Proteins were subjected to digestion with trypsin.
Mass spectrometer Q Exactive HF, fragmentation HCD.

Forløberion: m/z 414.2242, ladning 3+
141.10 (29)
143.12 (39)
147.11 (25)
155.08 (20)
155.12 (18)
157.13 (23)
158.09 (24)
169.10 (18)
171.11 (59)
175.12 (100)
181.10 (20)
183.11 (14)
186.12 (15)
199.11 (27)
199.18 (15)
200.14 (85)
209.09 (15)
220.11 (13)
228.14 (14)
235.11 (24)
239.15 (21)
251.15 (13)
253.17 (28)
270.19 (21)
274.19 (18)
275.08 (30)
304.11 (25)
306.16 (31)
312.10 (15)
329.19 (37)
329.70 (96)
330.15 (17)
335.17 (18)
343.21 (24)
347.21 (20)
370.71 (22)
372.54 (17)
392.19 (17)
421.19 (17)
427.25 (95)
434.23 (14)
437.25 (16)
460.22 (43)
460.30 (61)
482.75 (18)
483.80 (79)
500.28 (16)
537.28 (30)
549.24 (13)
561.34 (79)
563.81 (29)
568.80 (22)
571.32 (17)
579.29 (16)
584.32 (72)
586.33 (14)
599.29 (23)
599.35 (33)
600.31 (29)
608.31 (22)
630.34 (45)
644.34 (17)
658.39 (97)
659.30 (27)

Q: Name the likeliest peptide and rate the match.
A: NC[Carbamidomethyl]LLRPGSPAR, 99%

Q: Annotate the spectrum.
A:
* 175.12 = y1
* 427.25 = y8 2+
* 483.80 = y9 2+
* 584.32 = y6
* 275.08 = b2
* 563.81 = y10 2+
* 343.21 = y3
* 158.09 = y1-NH3
* 370.71 = y7 2+

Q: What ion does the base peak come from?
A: At m/z 175.12: y1, corresponding to the last residue (R), charge 1+.

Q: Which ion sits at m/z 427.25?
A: The ion at m/z 427.25 is y8 2+, corresponding to the last 8 residues (LRPGSPAR), charge 2+.

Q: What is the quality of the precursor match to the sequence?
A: Calc. m/z 414.2242, error +0.1 ppm.